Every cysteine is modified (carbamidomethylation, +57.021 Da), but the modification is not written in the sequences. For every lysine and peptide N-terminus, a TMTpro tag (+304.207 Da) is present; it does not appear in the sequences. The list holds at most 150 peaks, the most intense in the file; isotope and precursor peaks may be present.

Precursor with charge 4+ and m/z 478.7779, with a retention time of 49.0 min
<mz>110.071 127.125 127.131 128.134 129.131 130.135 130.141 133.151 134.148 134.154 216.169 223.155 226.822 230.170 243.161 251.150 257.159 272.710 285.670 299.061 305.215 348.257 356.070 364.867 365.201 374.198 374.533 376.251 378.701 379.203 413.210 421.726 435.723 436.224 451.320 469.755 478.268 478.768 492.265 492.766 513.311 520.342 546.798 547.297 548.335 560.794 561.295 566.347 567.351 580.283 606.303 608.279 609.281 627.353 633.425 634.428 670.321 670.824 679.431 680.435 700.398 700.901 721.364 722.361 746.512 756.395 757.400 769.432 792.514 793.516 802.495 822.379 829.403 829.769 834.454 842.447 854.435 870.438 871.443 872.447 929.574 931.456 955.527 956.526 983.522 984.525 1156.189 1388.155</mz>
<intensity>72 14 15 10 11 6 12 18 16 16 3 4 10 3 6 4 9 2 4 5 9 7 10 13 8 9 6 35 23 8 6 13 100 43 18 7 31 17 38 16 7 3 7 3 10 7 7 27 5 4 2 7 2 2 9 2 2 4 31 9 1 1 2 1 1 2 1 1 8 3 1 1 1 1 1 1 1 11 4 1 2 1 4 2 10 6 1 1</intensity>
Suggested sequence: AHGGENIHIIS[+27.9949]K [90%]
PTMs: formylation on S11
Chemical formula: C72[13C]14H140N20[15N]4O24
Precursor error: +0.1 ppm
Order not fixed by the main ion series: none
Identified fragments:
| m/z | ion |
|---|---|
| 110.071 | Imm-H |
| 127.125 | tag reporter |
| 127.131 | tag reporter |
| 128.134 | tag reporter |
| 129.131 | tag reporter |
| 130.135 | tag reporter |
| 130.141 | tag reporter |
| 133.151 | tag reporter |
| 134.148 | tag reporter |
| 134.154 | tag reporter |
| 223.155 | int(IH-28) |
| 251.150 | int(IH) |
| 257.159 | b2^2 |
| 285.670 | b3^2 |
| 305.215 | whole tag |
| 348.257 | a1 |
| 374.198 | b8^3 |
| 374.533 | b8^3+i |
| 376.251 | b1 |
| 378.701 | b5^2 |
| 379.203 | b5^2+i |
| 435.723 | b6^2 |
| 436.224 | b6^2+i |
| 451.320 | y1 |
| 492.265 | b7^2 |
| 492.766 | b7^2+i |
| 513.311 | b2 |
| 548.335 | y2-18 |
| 560.794 | b8^2 |
| 561.295 | b8^2+i |
| 566.347 | y2 |
| 567.351 | y2+i |
| 627.353 | b4 |
| 679.431 | y3 |
| 680.435 | y3+i |
| 700.398 | y10^2 |
| 700.901 | y10^2+i |
| 756.395 | b5 |
| 757.400 | b5+i |
| 792.514 | y4 |
| 793.516 | y4+i |
| 842.447 | a6 |
| 870.438 | b6 |
| 871.443 | b6+i |
| 872.447 | b6+2i |
| 929.574 | y5 |
| 955.527 | a7 |
| 956.526 | a7+i |
| 983.522 | b7 |
| 984.525 | b7+i |

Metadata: The peptides come from proteins digested with trypsin. What were the spectra measured on? Orbitrap Fusion Lumos.